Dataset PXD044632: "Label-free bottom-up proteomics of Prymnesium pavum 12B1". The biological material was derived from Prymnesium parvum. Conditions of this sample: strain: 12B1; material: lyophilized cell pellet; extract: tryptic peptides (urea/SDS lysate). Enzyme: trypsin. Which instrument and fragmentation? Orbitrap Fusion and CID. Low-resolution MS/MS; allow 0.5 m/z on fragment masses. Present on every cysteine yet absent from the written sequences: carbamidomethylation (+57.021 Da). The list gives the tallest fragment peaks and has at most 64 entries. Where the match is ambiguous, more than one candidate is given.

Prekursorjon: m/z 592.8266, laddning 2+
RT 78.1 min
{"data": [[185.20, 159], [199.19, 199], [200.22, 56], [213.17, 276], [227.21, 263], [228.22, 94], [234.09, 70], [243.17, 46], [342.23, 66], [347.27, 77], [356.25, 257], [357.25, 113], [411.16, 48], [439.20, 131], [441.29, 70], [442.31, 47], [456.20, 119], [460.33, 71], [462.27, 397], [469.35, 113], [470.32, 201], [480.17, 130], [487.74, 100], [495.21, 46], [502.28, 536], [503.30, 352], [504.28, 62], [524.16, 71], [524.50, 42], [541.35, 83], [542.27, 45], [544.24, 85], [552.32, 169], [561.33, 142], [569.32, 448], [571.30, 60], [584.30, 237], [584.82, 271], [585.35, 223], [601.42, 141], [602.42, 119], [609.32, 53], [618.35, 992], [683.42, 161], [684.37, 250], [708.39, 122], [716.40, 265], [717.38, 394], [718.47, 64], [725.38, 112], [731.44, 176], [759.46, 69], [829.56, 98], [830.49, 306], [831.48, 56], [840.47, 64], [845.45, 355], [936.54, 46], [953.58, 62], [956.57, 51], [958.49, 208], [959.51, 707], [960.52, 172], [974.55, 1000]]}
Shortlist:
#1 LIEIDVPTER (prob. 99%)
PTMs: none | Precursor mass error: -5.2 ppm | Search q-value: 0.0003 | Source protein: Uncharacterized protein (AB1Y20_015113, A0AB34JXK4)
Fragment assignments: y4+ (502.28) | y6+ (716.40) | b2+ (227.21) | b3+ (356.25) | y8+ (958.49) | a2+ (199.19) | b6+ (683.42) | y5+ (601.42) | b4+ (469.35) | y7+ (829.56) | a4+ (441.29)